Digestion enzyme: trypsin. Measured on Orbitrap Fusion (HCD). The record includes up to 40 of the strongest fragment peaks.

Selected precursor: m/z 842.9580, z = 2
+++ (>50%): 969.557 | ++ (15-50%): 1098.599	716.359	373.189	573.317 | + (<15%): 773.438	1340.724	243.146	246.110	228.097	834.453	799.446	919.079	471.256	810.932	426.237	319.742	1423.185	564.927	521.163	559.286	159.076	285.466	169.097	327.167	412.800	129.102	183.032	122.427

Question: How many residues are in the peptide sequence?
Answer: 16 residues.

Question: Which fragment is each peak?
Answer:
y5: 573.317
y7 +SL: 773.438
y9 +PV: 969.557
y10 +E: 1098.599
y12 +NK: 1340.724
y15^2+ +ASV: 799.446
b2 +SA: 159.076
b3 +S: 246.110
b7: 716.359
b3-H2O: 228.097
b4-H2O: 327.167
prec-NH3^2+: 834.453
internal NK: 243.146
internal VNKE: 471.256

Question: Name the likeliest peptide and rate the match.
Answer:
1. SASVNKEPVSLPGIMR (almost certain)